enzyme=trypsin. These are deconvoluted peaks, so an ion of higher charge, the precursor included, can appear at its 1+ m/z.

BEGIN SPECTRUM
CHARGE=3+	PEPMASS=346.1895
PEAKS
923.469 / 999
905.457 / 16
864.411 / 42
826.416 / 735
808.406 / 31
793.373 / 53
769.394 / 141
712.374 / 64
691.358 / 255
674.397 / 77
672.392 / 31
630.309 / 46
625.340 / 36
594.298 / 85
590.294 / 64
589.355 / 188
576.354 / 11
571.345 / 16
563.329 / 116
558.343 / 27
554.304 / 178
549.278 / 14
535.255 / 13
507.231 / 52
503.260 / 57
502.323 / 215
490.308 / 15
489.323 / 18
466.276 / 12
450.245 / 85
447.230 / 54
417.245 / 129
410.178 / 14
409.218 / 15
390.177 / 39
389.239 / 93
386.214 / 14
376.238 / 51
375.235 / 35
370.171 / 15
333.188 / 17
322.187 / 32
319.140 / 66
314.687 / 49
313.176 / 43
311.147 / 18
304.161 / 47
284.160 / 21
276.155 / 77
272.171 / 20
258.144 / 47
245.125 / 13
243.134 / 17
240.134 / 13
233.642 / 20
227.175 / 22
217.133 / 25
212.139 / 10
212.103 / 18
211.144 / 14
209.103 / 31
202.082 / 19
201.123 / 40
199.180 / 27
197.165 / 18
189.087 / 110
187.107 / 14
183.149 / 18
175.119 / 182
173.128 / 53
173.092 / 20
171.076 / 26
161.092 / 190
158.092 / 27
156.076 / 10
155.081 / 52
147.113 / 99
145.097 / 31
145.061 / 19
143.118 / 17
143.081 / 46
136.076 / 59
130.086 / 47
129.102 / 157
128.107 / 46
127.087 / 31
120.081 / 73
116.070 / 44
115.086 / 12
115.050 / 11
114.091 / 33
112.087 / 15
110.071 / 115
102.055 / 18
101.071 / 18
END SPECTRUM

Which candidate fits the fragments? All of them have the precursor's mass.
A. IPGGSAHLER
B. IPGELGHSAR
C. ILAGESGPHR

A. Counting the matched b and y ions gives 11 for A, 6 for B and 4 for C.

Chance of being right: 99%
Fragment annotation: 923.469: y9+, 826.416: y8+, 175.119: y1+, 554.304: y4+, 769.394: y7+, 417.245: y3+, 110.071: imm H, 712.374: y6+, 507.231: int. PGGSAH, 155.081: int. PG, 304.161: y2+, 313.176: y5++, 625.340: y5+, 322.187: int. AHL, 808.406: y8-H2O+, 209.103: int. AH, 127.087: int. PG-CO, 158.092: y1-NH3+, 202.082: int. GGS, 145.061: int. GS, 102.055: imm E, 183.149: a2+, 212.103: int. PGG, 243.134: int. LE, 905.457: y9-H2O+, 370.171: int. PGGSA, 112.087: imm R-NH3, 409.218: int. SAHL, 211.144: b2+, 115.050: int. GG